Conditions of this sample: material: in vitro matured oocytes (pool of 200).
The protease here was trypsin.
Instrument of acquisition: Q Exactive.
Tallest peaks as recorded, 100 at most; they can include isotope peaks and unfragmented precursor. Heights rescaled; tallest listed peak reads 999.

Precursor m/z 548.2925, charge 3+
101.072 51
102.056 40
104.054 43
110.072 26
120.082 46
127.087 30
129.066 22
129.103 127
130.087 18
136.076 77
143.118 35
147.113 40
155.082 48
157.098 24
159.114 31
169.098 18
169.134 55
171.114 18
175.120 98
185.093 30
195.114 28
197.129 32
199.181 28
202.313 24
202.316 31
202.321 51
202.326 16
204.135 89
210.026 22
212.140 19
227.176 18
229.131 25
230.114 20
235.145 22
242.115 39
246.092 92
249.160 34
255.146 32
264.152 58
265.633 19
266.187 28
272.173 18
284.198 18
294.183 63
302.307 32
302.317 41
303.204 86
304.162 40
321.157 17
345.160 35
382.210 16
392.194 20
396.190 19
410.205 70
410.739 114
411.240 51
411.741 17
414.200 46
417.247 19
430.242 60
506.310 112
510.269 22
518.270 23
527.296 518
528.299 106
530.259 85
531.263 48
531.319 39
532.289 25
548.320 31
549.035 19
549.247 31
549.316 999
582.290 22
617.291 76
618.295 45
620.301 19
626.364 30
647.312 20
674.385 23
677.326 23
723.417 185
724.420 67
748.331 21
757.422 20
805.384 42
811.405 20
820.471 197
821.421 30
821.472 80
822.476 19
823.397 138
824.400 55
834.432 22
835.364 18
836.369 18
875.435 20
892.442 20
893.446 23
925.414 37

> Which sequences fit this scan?
GPSPAPSTQPPVPSAPR (almost certain, 99%)

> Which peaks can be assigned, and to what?
527.30 (y5) | 820.47 (y8) | 723.42 (y7) | 823.40 (b9) | 410.74 (y8++) | 528.30 (y5 M+1) | 175.12 (y1) | 821.47 (y8 M+1) | 410.21 (b5) | 724.42 (y7 M+1) | 294.18 (int PPV) | 430.24 (y4) | 264.15 (y5++) | 824.40 (b9 M+1) | 169.13 (int PV-CO) | 101.07 (imm Q) | 411.24 (y8++ M+1) | 155.08 (b2) | 414.20 (int PSTQ) | 805.38 (b9-H2O) | 242.12 (b3) | 255.15 (y2-NH3) | 197.13 (int PV) | 185.09 (int PS) | 127.09 (a2) | 626.36 (y6) | 195.11 (int PP) | 157.10 (int PS-CO) | 677.33 (b8-H2O) | 510.27 (y5-NH3) | 582.29 (int PAPSTQ) | 230.11 (int TQ) | 392.19 (b5-H2O) | 822.48 (y8 M+2) | 169.10 (int PA) | 272.17 (y2) | 321.16 (b4-H2O) | 411.74 (y8++ M+2) | 382.21 (a5)

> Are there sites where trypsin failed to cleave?
There are none.

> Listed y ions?
y1, y2, y4, y5, y6, y7 and y8.